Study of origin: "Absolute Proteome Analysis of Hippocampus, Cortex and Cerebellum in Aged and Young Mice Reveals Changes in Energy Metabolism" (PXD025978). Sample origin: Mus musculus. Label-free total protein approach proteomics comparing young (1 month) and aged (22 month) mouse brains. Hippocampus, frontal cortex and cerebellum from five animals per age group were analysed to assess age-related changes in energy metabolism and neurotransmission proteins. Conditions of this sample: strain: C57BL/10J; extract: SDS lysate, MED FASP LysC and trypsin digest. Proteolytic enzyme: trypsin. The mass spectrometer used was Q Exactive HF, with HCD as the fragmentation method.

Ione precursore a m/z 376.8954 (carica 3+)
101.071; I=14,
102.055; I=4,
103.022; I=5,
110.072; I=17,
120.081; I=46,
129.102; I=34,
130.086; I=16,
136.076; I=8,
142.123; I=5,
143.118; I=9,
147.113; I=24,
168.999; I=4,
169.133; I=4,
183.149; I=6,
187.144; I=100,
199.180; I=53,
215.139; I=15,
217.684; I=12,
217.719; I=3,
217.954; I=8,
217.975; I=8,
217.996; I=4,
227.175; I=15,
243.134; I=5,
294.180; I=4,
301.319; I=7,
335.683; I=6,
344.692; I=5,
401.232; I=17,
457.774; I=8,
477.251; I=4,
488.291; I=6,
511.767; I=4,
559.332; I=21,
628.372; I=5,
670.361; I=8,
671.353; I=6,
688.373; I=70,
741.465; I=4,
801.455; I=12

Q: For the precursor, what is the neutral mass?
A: Take the m/z, subtract 1.00728, multiply what remains by 3, and you get 1127.664 Da.

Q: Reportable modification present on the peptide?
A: No, there is none to report.

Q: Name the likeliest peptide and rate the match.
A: TILIEANRAK (99%)

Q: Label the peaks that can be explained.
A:
immonium E: 102.055
y1-H2O: 129.102
y1-NH3: 130.086
y1: 147.113
a2: 187.144
internal-IL-CO: 199.180
b2: 215.139
internal-IL: 227.175
internal-IE: 243.134
y6-H2O++: 335.683
y6++: 344.692
y7++: 401.232
y8++: 457.774
y4: 488.291
y5: 559.332
y6-H2O: 670.361
y6-NH3: 671.353
y6: 688.373
y7: 801.455

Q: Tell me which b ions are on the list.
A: b2.

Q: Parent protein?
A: Formin-like protein 1 (Fmnl1, Q9JL26), residues 702 to 711.

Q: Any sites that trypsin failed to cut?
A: 1 skipped, after R8.